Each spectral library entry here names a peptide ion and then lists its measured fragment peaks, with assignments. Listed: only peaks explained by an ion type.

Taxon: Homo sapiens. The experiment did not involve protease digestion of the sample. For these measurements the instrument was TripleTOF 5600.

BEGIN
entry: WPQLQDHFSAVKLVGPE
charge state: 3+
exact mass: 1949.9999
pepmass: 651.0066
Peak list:
1764.922	51 (y16)
1539.810	22 (y14)
905.431	21 (b7)
899.520	18 (y9)
812.500	13 (y8)
767.393	18 (b13-NH3²⁺)
741.453	16 (y7)
719.348	15 (int PQLQDH)
645.332	22 (prec-NH3³⁺)
642.376	18 (y6)
582.287	11 (int PQLQD)
401.204	11 (y4)
339.204	14 (int PQL)
302.134	51 (y3)
245.114	90 (y2)
159.093	100 (imm. W)
120.082	45 (imm. F)
110.074	31 (imm. H)
END
ID confidence: 99%

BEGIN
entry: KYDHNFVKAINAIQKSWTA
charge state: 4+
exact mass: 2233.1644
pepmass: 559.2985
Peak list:
1625.862	12 (b14-NH3)
1514.817	39 (b13)
1401.733	64 (b12)
1384.699	36 (b12-NH3)
1383.713	15 (b12-H2O)
1216.642	21 (b10)
904.486	14 (y8)
904.432	37 (b7)
887.420	14 (b7-NH3)
876.435	12 (a7)
805.369	22 (b6)
720.377	100 (y6)
703.341	17 (y6-NH3)
665.861	12 (b11²⁺)
658.293	34 (b5)
592.309	26 (y5)
552.293	15 (b9²⁺)
544.253	23 (b4)
191.105	16 (y2)
159.092	26 (imm. W)
120.081	29 (imm. F)
110.073	21 (imm. H)
END
ID confidence: 99%

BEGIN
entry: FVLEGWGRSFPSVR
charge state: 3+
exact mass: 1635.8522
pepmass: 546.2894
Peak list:
1489.782	8 (y13)
1390.726	100 (y12)
1372.715	2 (y12-H2O)
1277.634	18 (y11)
1260.601	1 (y11-NH3)
1259.616	1 (b11-NH3)
1148.597	19 (y10)
1131.566	2 (y10-NH3)
888.467	3 (y8-NH3)
692.366	4 (y6)
605.346	2 (y5)
458.270	6 (y4)
441.247	2 (y4-NH3)
360.223	2 (b3)
257.162	1 (y2-NH3)
247.143	16 (b2)
219.150	35 (a2)
175.118	3 (y1)
159.092	3 (imm. W)
120.082	24 (imm. F)
END
ID confidence: 99%